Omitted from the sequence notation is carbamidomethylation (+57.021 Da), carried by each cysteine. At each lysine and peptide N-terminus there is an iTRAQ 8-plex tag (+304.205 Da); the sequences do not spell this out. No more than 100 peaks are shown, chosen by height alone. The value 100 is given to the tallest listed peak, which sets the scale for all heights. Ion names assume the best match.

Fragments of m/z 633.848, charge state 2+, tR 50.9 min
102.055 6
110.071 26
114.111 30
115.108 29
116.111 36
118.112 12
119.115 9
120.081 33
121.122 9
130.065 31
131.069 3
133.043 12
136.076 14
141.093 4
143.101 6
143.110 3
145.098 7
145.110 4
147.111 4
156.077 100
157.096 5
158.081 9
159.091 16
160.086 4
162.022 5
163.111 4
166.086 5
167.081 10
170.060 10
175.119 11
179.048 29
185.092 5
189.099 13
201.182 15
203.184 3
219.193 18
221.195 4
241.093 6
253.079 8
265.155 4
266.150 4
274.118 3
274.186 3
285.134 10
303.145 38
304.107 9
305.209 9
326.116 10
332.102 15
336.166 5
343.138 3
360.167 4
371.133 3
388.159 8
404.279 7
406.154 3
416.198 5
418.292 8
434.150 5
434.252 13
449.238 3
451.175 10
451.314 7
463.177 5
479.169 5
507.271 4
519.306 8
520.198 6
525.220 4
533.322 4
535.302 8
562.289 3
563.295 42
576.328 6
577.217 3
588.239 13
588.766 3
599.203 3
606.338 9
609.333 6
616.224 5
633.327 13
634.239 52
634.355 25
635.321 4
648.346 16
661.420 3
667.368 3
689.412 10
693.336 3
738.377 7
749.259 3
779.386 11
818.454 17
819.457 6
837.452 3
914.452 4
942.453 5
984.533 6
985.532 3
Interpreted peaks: 166.09 -> y1; 265.16 -> y2; 449.24 -> y4; 404.28 -> b1; 519.31 -> b2; 576.33 -> b3; 689.41 -> b4; 818.45 -> b5; 984.53 -> b7-H2O; 661.42 -> a4; 102.06 -> E immonium; 114.11 -> reporter; 115.11 -> reporter; 116.11 -> reporter; 118.11 -> reporter; 119.12 -> reporter; 121.12 -> reporter; 819.46 -> b5 iso1; 985.53 -> b7-H2O iso1
Rank 1: VDGLEPSVF
Confidence: 0.85
Modifications: only the fixed ones
Calculated mass: 1265.6810 Da
Share of listed intensity explained: 19%
Cleavages seen: 7 of 8
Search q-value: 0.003
Protein match: Putative filamin-A isoform X3 (C7M84_021887, A0A423U897)
Location: 721-729
Organism: Penaeus vannamei
Residues whose order the peaks leave open: P6-S7

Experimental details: Species of origin: Penaeus vannamei. Conditions of this sample: material: hepatopancreas; treatment: white spot syndrome virus infection; time: 12 h post infection. Cleaved with trypsin. Spectrometer: Q Exactive HF.